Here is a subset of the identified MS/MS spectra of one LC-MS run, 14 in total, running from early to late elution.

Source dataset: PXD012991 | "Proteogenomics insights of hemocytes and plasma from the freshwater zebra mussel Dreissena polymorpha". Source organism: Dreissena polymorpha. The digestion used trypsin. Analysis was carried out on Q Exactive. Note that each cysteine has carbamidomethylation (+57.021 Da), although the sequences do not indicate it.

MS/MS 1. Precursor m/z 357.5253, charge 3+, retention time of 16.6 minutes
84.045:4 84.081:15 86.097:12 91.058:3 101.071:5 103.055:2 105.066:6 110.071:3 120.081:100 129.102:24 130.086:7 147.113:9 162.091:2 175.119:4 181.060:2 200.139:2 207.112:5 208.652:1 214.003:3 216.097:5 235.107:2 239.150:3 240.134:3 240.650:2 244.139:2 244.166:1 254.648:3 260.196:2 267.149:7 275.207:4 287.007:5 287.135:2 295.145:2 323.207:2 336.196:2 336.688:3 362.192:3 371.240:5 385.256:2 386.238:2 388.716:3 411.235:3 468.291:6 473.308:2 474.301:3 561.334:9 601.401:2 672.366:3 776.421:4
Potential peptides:
1) FFSQSAQKK 99%
Fragment matches: 84.05 = imm(Q-NH3), 84.08 = imm(K-NH3), 101.07 = imm(Q), 120.08 = imm(F), 129.10 = y1-H2O, 130.09 = y1-NH3, 147.11 = y1, 207.11 = internal FS-CO, 216.10 = internal SQ, 235.11 = internal FS, 267.15 = a2, 275.21 = y2, 287.14 = internal QSA, 295.15 = b2, 336.20 = y6-H2O++, 336.69 = y6-NH3++, 385.26 = y3-H2O, 386.24 = y3-NH3, 388.72 = y7++, 474.30 = y4, 561.33 = y5, 672.37 = y6-NH3, 776.42 = y7

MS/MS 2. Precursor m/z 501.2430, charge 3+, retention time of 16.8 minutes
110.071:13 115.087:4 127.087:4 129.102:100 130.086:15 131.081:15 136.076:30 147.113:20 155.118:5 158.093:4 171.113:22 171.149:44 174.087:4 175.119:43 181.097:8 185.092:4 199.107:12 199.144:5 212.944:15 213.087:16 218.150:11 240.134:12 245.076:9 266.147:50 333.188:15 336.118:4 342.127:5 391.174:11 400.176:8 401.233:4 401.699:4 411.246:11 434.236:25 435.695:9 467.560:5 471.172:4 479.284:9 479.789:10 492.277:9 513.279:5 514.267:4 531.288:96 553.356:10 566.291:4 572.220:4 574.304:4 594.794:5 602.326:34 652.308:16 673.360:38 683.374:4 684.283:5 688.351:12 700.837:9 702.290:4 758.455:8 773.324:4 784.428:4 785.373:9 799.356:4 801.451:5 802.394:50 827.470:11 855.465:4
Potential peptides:
1) TPDEEEKAAPTASR 99%
Fragment matches: 158.09 = y1-NH3, 171.11 = a2, 175.12 = y1, 181.10 = b2-H2O, 185.09 = internal PD-CO, 199.11 = b2, 213.09 = internal PD, 240.13 = internal AAP, 245.08 = internal DE, 266.15 = y5++, 333.19 = y3, 342.13 = internal PDE, 401.23 = y8++, 434.24 = y4, 467.56 = y13+++, 471.17 = internal PDEE, 513.28 = y5-H2O, 514.27 = y5-NH3, 531.29 = y5, 572.22 = b5, 594.79 = y11++, 602.33 = y6, 652.31 = y12++, 673.36 = y7, 700.84 = y13++, 784.43 = y8-NH3, 801.45 = y8

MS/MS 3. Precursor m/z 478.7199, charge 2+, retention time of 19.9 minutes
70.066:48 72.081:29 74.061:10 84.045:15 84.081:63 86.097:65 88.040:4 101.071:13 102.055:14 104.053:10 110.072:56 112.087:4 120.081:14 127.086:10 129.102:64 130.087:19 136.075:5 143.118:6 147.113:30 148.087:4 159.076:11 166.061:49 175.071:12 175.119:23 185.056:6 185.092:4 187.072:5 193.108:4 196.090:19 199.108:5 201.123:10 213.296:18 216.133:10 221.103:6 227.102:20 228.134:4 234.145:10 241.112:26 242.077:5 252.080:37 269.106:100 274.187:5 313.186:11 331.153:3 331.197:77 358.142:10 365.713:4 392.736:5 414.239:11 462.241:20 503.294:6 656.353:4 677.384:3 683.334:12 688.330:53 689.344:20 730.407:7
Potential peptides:
1) MHPEMPSK 99%
Fragment matches: 70.07 = imm(P), 84.05 = imm(E-H2O), 84.08 = imm(K-NH3), 102.06 = imm(E), 104.05 = imm(M), 110.07 = imm(H), 129.10 = y1-H2O, 130.09 = y1-NH3, 147.11 = y1, 185.09 = internal PS, 199.11 = internal PE-CO, 216.13 = y2-H2O, 227.10 = internal PE, 234.15 = y2, 241.11 = a2, 269.11 = b2, 313.19 = y3-H2O, 331.20 = y3, 358.14 = internal PEM, 462.24 = y4, 688.33 = y6

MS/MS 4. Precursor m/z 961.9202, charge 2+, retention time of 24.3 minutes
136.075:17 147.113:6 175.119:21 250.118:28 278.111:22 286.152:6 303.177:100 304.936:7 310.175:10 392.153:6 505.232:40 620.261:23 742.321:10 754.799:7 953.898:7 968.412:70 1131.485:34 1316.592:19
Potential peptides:
1) NYNNTGKYPESCGQYK 99%
Fragment matches: 136.08 = imm(Y), 147.11 = y1, 250.12 = a2, 278.11 = b2, 310.18 = y2, 392.15 = b3, 742.32 = y6, 968.41 = y8, 1131.49 = y9, 1316.59 = y11

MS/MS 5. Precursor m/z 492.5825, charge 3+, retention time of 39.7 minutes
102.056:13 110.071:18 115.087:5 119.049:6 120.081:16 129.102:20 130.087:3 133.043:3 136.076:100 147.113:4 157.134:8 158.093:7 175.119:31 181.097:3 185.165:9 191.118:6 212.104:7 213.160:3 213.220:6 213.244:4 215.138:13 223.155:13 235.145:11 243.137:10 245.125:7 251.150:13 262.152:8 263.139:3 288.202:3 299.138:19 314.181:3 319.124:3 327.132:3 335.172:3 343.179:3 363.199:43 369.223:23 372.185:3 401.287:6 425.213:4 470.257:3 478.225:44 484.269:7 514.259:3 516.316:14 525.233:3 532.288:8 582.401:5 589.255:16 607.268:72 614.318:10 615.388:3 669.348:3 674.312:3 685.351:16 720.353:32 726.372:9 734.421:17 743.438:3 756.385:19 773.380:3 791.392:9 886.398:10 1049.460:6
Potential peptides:
1) NKELEAALEDTSR 95%
Fragment matches: 102.06 = imm(E), 158.09 = y1-NH3, 175.12 = y1, 243.14 = b4++, 245.13 = y2-NH3, 262.15 = y2, 343.18 = b6++, 363.20 = y3, 372.19 = b3, 478.23 = y4, 589.26 = y5-H2O, 607.27 = y5, 614.32 = b5, 685.35 = b6, 720.35 = y6, 756.39 = b7, 773.38 = y7-H2O, 791.39 = y7

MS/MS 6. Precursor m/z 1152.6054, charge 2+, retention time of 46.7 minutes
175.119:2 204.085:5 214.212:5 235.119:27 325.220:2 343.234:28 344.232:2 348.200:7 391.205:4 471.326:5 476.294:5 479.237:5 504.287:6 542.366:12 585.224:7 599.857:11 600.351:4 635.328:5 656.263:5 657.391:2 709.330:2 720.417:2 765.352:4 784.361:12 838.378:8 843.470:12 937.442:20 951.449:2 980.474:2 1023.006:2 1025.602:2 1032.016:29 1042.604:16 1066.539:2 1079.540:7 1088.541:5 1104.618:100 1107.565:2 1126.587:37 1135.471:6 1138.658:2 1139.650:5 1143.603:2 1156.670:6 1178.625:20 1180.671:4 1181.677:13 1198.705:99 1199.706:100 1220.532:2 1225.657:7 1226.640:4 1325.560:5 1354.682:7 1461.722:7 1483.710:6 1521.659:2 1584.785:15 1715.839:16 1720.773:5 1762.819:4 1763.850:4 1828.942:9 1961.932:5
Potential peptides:
1) IKPHLMTEEVPADWDAKPVK 99%
Fragment matches: 325.22 = y3-H2O, 343.23 = y3, 348.20 = internal PHL, 471.33 = y4, 476.29 = b4, 542.37 = y5, 656.26 = internal PADWDA, 657.39 = y6, 709.33 = internal PHLMTE, 720.42 = b6, 843.47 = y7, 1023.01 = y18-H2O++, 1032.02 = y18++, 1079.54 = b9, 1126.59 = y10, 1143.60 = precursor-H2O++, 1178.63 = b10, 1225.66 = y11, 1354.68 = y12, 1461.72 = b13, 1584.79 = y14, 1715.84 = y15, 1762.82 = b15, 1828.94 = y16

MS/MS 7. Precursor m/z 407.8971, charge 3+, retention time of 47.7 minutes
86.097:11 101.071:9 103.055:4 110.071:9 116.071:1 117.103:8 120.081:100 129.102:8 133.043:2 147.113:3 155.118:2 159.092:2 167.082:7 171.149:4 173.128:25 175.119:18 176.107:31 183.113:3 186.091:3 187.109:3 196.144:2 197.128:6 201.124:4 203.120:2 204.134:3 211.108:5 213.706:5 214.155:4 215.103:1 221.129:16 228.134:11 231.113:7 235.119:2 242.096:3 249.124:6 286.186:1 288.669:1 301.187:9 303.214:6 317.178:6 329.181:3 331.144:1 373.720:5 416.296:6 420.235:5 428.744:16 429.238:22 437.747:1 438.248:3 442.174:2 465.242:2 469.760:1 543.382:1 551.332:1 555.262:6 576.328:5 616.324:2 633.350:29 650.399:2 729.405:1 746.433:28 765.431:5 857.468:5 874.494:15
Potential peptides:
1) FTVQLGCIKR 99%
Fragment matches: 86.10 = imm(L/I), 101.07 = imm(Q), 120.08 = imm(F), 133.04 = imm(C(cam)), 173.13 = internal TV-CO, 175.12 = y1, 183.11 = internal TV-H2O, 201.12 = internal TV, 221.13 = a2, 228.13 = internal VQ, 231.11 = b2-H2O, 249.12 = b2, 286.19 = y2-NH3, 288.67 = y4++, 303.21 = y2, 317.18 = y5++, 329.18 = internal TVQ, 331.14 = internal LGC, 373.72 = y6++, 416.30 = y3, 429.24 = y7-NH3++, 437.75 = y7++, 576.33 = y4, 616.32 = y5-NH3, 633.35 = y5, 729.41 = y6-NH3, 746.43 = y6, 857.47 = y7-NH3, 874.49 = y7

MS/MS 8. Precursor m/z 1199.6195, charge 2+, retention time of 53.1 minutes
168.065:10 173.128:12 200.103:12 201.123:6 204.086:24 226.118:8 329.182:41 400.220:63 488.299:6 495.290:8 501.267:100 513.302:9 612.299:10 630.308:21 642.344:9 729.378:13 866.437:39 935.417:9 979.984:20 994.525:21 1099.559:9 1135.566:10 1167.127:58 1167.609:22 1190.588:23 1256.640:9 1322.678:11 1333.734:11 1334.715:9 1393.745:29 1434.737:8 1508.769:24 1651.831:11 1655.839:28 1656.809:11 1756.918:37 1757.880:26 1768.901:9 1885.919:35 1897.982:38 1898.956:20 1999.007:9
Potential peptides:
1) TVQAIETFDASQLKHVEPQEK 99%
Fragment matches: 173.13 = a2, 200.10 = internal QA, 201.12 = b2, 226.12 = internal PQ, 329.18 = b3, 400.22 = b4, 495.29 = b5-H2O, 501.27 = y4, 513.30 = b5, 612.30 = y5-H2O, 630.31 = y5, 642.34 = b6, 729.38 = y6, 866.44 = y7, 994.53 = y8, 1099.56 = y19++, 1393.75 = y12, 1508.77 = y13, 1651.83 = b15-H2O, 1655.84 = y14, 1885.92 = y16, 1897.98 = b17, 1999.01 = y17

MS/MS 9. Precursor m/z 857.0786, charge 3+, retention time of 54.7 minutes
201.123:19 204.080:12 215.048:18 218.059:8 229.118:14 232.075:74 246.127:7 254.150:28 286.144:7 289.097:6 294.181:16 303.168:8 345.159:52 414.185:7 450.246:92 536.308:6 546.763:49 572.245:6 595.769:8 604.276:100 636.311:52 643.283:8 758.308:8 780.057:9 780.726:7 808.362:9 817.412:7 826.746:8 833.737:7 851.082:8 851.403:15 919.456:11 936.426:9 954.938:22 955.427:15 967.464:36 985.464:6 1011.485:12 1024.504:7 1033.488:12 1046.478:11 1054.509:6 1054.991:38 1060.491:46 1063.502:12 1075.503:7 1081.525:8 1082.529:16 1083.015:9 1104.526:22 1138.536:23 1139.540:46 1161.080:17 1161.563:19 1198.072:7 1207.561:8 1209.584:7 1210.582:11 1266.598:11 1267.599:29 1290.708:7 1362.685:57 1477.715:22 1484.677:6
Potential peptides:
1) ACLVSLGYNIRDDRQGDADFQR 90%
Fragment matches: 201.12 = internal SL, 204.08 = a2, 232.08 = b2, 345.16 = b3, 450.25 = y3, 546.76 = y9++, 595.77 = y10-NH3++, 604.28 = y10++, 636.31 = y5, 780.06 = y20+++, 808.36 = y7, 817.41 = b14++, 851.08 = precursor-H2O+++, 851.40 = precursor-NH3+++, 936.43 = y8, 954.94 = y16-NH3++, 967.46 = b17++, 1011.49 = y17-NH3++, 1054.51 = y18-H2O++, 1054.99 = y18-NH3++, 1060.49 = b19++, 1063.50 = y18++, 1075.50 = y9-NH3, 1104.53 = y19-NH3++, 1161.08 = y20-NH3++, 1198.07 = b21++, 1207.56 = y10, 1362.69 = b12, 1477.72 = b13

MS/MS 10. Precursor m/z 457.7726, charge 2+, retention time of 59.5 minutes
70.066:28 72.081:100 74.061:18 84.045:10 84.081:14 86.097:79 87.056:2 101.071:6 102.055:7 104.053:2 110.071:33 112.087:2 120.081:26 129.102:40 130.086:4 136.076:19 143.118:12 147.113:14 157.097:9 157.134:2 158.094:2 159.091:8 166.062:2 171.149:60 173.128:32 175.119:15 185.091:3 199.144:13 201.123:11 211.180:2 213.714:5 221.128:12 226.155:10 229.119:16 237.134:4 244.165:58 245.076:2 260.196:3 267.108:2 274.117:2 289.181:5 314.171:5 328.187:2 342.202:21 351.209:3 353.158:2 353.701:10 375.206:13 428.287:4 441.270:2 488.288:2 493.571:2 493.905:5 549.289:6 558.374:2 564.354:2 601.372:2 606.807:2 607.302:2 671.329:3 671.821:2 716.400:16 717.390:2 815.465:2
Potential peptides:
1) VVDLLMPK 99%
Fragment matches: 70.07 = imm(P), 72.08 = imm(V), 84.08 = imm(K-NH3), 86.10 = imm(L/I), 104.05 = imm(M), 129.10 = y1-H2O, 130.09 = y1-NH3, 147.11 = y1, 171.15 = a2, 199.14 = b2, 201.12 = internal DL-CO, 226.16 = y2-H2O, 229.12 = internal DL, 244.17 = y2, 314.17 = b3, 328.19 = internal VDL, 342.20 = internal DLL, 375.21 = y3, 441.27 = internal VDLL, 488.29 = y4, 601.37 = y5, 716.40 = y6, 815.47 = y7

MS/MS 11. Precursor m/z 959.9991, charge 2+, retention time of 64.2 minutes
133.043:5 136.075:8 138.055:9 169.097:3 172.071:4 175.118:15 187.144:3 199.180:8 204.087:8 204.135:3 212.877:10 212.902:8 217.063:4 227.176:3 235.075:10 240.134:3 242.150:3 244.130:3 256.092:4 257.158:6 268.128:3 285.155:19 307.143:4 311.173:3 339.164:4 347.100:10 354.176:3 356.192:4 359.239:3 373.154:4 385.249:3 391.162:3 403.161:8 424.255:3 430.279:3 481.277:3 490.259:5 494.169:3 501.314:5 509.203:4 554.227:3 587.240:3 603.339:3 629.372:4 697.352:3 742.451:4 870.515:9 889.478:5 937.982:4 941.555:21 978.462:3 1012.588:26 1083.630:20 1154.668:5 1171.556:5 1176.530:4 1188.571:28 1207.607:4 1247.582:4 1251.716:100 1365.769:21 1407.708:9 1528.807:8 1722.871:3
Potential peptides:
1) GVSM(ox)YNPAAAAQLQAAALR 90%
Fragment matches: 136.08 = imm(Y), 169.10 = internal PA, 175.12 = y1, 217.06 = internal SM(ox)-H2O, 235.08 = internal SM(ox), 240.13 = internal PAA, 242.15 = internal QL, 244.13 = b3, 285.16 = internal AAAA, 311.17 = internal PAAA, 354.18 = internal NPAA, 359.24 = y3, 373.15 = b4-H2O, 391.16 = b4, 430.28 = y4, 501.31 = y5, 554.23 = b5, 629.37 = y6, 742.45 = y7, 870.52 = y8, 941.56 = y9, 1012.59 = y10, 1083.63 = y11, 1154.67 = y12, 1251.72 = y13, 1365.77 = y14, 1528.81 = y15

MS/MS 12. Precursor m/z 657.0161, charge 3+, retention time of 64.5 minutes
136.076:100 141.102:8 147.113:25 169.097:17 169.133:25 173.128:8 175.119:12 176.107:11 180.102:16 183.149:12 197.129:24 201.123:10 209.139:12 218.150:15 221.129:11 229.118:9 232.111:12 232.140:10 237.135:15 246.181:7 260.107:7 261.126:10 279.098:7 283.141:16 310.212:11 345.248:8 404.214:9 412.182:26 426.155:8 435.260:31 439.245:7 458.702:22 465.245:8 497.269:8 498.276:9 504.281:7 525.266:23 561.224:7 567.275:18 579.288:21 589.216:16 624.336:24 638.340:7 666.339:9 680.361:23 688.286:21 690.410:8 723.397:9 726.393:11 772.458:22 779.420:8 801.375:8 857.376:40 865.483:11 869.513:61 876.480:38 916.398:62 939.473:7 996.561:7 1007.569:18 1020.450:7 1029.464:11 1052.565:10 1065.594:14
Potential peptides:
1) CAGHYVLDLAPGQEIVVK 90%
Fragment matches: 136.08 = imm(Y), 147.11 = y1, 173.13 = y3++, 246.18 = y2, 283.14 = internal PGQ, 345.25 = y3, 412.18 = internal PGQE, 426.16 = b4, 435.26 = y8++, 458.70 = b8++, 525.27 = internal PGQEI, 561.22 = a5, 589.22 = b5, 624.34 = internal PGQEIV, 688.29 = b6, 772.46 = y7, 801.38 = b7, 869.51 = y8, 916.40 = b8, 1029.46 = b9
Probable co-eluting peptide: HVLDNYDYAPVLYADAK, charge 3, m/z 656.32; its peaks: 218.15 = y2, 237.14 = b2, 404.21 = y4, 465.25 = b4, 567.28 = y5, 579.29 = b5, 680.36 = y6, 857.38 = b7, 876.48 = y8

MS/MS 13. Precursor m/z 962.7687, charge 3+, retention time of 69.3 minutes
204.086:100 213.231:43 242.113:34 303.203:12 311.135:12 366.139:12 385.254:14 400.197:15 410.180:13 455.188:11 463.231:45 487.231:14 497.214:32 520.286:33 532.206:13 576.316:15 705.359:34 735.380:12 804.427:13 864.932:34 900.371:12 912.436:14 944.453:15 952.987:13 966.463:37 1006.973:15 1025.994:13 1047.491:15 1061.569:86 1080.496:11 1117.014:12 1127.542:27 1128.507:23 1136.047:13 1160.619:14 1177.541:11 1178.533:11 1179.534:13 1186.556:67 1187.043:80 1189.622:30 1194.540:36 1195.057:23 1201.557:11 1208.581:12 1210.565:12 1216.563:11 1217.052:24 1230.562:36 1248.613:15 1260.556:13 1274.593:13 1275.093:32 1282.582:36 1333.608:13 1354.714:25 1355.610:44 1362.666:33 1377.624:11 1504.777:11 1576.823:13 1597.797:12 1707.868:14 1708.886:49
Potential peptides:
1) GPSWSPDFGDQDGGEGHVGTVVEICGVK 90%
Fragment matches: 242.11 = b3, 303.20 = y3, 410.18 = b4-H2O, 463.23 = y4, 497.21 = b5-H2O, 532.21 = internal PDFGD, 576.32 = y5, 705.36 = y6, 804.43 = y7, 912.44 = y18-NH3++, 1006.97 = y20++, 1061.57 = y10, 1080.50 = y21++, 1177.54 = y23-H2O++, 1186.56 = y23++, 1354.71 = y13, 1597.80 = y16

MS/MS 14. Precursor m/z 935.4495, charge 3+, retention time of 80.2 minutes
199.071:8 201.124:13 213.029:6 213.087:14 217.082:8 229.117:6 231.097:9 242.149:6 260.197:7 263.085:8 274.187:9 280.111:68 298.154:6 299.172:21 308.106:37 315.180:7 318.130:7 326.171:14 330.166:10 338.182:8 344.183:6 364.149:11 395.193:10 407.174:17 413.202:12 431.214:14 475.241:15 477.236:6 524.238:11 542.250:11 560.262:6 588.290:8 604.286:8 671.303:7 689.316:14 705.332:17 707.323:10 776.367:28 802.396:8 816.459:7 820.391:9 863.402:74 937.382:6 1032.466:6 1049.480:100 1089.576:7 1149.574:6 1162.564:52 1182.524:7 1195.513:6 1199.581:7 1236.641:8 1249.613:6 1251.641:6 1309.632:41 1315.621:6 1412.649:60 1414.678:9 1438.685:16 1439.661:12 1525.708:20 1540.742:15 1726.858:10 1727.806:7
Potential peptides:
1) CFVTSEIIQWKPFCQQFESELK 90%
Fragment matches: 260.20 = y2, 280.11 = a2, 308.11 = b2, 318.13 = internal TSE, 330.17 = internal SEI, 364.15 = internal FES, 407.17 = b3, 431.21 = internal TSEI, 588.29 = y5-NH3, 1199.58 = y19++, 1412.65 = y11, 1540.74 = y12